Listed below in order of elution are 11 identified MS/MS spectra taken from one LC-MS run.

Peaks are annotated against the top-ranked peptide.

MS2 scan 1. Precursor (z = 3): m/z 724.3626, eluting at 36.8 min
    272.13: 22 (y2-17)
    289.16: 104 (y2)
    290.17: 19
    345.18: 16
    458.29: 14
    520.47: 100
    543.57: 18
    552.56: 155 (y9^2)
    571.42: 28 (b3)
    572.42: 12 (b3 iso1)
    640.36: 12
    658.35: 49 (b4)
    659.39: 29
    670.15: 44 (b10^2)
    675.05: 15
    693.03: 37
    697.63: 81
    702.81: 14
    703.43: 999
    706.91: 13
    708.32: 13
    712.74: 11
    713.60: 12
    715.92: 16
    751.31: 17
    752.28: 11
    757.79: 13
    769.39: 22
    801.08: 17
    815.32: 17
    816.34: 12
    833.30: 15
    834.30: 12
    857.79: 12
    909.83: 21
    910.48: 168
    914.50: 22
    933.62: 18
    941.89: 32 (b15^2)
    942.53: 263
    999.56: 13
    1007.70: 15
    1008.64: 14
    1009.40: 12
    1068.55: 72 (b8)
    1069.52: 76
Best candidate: [TMT6plex]-DLLSPPTDNRPGQM[Oxidation]DNR (90%)

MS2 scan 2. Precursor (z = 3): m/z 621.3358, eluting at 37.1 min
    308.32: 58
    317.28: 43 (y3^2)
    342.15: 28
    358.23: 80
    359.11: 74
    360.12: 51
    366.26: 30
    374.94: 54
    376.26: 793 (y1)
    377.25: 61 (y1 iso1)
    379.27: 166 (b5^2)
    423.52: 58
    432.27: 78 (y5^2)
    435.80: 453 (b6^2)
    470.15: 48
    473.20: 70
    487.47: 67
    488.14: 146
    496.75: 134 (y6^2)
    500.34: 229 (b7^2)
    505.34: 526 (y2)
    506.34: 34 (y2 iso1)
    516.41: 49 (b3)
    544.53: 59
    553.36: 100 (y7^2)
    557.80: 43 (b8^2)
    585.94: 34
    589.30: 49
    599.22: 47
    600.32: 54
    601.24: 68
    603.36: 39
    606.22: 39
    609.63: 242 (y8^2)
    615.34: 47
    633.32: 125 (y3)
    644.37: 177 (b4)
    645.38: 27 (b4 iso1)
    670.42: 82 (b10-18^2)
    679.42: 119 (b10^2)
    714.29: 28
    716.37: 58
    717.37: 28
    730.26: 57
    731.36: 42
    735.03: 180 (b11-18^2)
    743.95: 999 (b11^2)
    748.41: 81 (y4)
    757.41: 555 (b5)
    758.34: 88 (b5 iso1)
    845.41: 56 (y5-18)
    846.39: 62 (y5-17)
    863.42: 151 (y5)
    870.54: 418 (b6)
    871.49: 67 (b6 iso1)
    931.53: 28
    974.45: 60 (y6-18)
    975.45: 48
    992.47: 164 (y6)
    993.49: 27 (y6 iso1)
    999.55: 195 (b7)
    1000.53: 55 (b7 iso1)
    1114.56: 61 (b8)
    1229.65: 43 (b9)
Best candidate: [TMT6plex]-QTGQIIEDDQEK[TMT6plex] (99%)

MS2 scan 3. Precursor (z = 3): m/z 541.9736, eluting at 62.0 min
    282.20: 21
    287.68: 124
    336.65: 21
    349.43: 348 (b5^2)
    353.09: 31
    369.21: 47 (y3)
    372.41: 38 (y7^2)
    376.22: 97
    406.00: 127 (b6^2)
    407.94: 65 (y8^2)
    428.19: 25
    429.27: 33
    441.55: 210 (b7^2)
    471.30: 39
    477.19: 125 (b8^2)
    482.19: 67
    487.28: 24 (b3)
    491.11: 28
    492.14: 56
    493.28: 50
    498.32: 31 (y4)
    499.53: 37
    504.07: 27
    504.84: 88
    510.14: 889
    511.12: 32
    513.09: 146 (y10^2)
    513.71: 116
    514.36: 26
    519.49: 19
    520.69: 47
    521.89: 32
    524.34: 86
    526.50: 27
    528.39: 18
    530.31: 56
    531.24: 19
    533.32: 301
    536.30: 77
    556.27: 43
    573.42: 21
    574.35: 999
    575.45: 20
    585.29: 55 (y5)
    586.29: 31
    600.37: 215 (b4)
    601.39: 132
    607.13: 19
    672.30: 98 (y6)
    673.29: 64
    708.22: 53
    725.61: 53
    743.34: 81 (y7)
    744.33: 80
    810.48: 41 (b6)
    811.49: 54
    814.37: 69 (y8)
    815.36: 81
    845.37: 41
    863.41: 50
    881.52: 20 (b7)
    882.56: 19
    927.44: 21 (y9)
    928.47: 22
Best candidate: [TMT6plex]-SLGLPIAASSEGHR (90%)

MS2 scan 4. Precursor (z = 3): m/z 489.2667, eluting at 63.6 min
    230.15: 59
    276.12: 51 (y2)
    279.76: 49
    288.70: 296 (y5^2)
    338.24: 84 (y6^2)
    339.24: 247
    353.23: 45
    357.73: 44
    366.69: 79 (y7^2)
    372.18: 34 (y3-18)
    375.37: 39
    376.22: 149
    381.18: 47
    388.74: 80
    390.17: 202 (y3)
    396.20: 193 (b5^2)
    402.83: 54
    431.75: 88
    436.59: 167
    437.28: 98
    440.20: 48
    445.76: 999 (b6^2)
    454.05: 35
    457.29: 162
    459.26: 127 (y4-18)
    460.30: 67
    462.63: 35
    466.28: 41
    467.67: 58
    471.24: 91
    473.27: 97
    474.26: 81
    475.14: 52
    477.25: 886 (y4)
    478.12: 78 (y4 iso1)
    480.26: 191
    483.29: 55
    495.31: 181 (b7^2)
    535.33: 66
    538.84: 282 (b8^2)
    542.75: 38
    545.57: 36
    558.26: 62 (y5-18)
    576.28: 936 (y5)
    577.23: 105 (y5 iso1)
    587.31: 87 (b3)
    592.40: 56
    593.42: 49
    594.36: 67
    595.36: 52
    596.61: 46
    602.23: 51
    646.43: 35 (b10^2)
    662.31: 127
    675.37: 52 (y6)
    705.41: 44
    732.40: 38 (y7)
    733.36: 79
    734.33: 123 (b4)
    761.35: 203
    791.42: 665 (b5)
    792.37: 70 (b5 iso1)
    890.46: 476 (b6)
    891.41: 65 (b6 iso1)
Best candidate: [TMT6plex]-VEEFGVVSNTR (99%)

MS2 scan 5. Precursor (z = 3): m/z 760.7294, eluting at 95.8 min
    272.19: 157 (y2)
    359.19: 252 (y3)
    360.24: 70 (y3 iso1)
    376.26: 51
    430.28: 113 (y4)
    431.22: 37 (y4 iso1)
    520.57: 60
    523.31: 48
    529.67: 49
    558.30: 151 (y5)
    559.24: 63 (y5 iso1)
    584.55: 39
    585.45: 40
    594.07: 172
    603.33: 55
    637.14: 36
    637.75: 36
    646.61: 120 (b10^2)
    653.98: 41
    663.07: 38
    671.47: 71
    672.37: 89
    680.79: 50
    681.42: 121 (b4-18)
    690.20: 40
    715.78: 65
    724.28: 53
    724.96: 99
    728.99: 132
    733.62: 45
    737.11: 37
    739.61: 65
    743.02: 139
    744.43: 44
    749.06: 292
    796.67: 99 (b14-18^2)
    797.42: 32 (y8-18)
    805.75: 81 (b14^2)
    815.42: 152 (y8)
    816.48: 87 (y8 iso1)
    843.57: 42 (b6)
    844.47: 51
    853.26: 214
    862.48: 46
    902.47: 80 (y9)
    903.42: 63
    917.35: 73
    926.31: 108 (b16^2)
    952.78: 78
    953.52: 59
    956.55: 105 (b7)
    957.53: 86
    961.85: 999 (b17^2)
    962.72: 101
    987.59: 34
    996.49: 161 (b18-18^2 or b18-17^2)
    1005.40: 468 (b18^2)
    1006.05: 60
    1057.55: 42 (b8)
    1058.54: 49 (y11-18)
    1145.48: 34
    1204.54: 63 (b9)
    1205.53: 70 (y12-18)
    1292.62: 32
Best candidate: [TMT6plex]-LQLDGSLTM[Oxidation]SSSGSLQASPR (99%)

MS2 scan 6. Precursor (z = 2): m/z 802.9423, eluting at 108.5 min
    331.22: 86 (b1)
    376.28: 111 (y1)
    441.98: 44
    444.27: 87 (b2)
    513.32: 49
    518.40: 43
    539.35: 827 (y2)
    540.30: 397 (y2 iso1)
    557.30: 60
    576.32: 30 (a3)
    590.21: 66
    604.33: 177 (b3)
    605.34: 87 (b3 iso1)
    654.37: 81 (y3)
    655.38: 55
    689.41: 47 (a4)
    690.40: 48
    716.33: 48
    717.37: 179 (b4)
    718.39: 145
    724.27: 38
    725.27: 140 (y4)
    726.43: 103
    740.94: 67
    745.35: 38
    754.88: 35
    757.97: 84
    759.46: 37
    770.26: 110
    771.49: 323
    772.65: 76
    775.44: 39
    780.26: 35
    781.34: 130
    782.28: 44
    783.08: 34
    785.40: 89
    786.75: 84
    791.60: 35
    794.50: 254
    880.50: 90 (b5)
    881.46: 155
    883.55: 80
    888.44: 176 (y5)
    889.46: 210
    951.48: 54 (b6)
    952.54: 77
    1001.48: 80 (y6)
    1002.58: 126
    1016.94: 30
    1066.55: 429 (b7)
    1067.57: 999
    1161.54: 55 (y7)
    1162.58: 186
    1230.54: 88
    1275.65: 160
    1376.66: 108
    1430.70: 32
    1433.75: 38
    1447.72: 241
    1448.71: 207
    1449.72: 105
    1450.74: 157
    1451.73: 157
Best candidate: [TMT6plex]-TLC[Carbamidomethyl]IYADYK[TMT6plex] (99%)

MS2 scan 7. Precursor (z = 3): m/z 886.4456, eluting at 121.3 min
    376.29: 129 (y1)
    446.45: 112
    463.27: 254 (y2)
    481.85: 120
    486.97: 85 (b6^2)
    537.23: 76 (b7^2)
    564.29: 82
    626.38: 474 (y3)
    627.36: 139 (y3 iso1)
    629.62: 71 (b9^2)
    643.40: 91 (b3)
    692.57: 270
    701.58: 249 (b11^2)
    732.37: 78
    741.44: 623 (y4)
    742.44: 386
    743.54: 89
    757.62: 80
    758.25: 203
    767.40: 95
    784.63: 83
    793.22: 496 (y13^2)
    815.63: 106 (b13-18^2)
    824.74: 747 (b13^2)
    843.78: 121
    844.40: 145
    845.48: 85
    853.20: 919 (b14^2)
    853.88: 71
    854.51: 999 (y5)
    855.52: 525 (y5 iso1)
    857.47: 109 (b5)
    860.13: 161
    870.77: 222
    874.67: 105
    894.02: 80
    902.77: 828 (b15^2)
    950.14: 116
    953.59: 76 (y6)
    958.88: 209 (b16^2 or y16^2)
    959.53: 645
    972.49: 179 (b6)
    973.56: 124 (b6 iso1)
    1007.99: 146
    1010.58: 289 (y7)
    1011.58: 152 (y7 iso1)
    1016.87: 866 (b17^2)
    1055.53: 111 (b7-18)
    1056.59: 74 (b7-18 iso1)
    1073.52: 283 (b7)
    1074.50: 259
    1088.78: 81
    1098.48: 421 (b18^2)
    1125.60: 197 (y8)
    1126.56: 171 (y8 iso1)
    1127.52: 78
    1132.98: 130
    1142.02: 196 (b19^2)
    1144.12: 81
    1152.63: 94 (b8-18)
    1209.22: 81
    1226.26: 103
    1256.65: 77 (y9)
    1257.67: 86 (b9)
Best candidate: [TMT6plex]-IYHVDDTPSGSMDGVLDYSK[TMT6plex] (99%)

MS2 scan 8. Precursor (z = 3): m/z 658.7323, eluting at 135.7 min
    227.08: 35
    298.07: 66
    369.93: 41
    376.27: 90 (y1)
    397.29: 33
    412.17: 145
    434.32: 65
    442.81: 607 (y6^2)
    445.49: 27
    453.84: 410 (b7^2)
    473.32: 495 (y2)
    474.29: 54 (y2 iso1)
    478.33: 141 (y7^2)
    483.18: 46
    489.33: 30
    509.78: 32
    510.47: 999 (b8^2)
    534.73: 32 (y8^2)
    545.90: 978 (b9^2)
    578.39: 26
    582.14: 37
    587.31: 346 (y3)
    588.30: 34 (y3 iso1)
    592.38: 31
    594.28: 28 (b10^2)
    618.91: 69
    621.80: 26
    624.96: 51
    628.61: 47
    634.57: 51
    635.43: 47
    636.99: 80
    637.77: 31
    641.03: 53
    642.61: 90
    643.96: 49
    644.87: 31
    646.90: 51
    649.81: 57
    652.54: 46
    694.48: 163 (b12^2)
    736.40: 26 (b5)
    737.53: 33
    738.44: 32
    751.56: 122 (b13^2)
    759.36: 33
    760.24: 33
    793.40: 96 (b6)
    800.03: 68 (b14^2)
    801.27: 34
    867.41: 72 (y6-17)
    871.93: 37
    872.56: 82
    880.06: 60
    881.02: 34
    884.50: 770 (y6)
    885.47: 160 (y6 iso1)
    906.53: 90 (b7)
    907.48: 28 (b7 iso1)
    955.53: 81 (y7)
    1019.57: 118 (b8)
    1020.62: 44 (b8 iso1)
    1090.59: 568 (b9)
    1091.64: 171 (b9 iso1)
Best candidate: [TMT6plex]-NVPPVGILAPEANPK[TMT6plex] (99%)

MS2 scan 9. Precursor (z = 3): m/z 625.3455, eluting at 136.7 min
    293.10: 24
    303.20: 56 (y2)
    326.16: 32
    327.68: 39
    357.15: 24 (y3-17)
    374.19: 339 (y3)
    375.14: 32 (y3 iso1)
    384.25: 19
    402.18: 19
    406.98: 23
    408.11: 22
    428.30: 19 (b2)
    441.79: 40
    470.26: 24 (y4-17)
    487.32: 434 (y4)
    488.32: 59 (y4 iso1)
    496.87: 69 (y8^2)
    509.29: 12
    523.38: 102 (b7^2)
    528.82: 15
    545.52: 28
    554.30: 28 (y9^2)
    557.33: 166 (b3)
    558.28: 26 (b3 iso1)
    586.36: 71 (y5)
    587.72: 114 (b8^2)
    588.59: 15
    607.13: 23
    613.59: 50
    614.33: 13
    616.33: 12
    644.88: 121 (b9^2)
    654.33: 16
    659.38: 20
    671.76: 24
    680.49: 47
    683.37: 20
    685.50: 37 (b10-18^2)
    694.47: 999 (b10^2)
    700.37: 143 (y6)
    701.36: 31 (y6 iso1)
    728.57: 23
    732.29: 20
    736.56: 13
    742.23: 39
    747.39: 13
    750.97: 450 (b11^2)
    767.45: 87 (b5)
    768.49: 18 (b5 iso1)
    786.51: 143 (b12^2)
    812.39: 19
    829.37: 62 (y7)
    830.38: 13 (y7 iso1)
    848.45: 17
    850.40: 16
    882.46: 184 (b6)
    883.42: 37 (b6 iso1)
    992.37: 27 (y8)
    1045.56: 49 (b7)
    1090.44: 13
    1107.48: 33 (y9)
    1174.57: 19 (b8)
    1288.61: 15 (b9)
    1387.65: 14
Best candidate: [TMT6plex]-VVEPLDYENVIAQR (99%)

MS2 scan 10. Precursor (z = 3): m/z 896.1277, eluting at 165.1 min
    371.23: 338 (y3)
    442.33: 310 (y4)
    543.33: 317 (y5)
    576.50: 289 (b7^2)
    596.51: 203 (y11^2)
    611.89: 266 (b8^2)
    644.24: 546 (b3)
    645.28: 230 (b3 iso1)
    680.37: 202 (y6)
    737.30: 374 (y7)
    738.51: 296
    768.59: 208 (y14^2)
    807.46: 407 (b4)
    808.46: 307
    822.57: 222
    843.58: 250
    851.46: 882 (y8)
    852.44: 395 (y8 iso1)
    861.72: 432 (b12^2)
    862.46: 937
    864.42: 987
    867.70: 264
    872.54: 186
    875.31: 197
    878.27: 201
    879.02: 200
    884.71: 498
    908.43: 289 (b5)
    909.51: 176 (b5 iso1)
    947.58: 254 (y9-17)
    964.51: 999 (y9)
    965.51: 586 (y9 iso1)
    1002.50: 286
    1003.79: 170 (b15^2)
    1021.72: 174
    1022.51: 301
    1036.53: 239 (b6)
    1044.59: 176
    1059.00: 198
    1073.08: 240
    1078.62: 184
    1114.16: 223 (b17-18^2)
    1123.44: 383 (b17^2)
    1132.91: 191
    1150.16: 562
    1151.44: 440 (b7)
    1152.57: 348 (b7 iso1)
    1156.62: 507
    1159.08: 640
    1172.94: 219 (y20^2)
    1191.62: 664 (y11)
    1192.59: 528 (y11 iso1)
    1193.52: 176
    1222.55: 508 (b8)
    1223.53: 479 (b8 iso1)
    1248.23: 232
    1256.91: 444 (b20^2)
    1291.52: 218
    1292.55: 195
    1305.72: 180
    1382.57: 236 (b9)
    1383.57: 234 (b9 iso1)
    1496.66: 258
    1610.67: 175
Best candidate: [TMT6plex]-IWDYTQDAC[Carbamidomethyl]INILNGHTAPVR (99%)

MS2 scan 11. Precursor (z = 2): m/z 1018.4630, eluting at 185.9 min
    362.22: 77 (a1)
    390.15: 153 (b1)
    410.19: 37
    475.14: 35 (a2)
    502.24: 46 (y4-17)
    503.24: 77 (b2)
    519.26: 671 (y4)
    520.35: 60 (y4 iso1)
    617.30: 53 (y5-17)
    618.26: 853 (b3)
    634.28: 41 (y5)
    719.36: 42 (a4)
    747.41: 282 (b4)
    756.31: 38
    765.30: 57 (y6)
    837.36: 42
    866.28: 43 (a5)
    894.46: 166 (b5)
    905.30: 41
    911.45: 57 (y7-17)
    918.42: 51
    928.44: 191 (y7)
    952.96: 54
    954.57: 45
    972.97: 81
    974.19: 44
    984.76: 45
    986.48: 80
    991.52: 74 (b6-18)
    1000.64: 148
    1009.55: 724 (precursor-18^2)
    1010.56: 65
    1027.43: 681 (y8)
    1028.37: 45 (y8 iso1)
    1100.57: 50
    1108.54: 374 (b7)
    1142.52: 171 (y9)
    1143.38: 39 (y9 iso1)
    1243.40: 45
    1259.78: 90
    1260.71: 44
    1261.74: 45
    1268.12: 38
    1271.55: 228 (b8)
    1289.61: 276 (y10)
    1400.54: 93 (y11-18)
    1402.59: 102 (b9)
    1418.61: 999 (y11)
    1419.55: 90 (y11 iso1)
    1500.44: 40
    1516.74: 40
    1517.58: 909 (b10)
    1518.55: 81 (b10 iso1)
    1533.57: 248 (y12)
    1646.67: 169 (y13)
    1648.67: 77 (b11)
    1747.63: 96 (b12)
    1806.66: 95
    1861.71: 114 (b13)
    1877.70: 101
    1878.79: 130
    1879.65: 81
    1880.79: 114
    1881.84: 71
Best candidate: [TMT6plex]-C[Carbamidomethyl]LDEFDVYMDMVNR (99%)

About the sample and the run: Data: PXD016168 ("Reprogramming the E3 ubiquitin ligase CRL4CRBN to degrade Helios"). Origin (species): Homo sapiens. Experimental condition: run type: fraction series; strain: Jurkat; material: cells; health: T-cell acute lymphoblastic leukemia cell line; time: 4 hours; tmt channels: vehicle (DMSO) x3, ALV1 1 µM, ALV2 1 µM; fraction: 2. The sample was digested using trypsin. Acquired on Orbitrap Fusion Lumos with CID. Fragment m/z values are accurate only to about 0.5.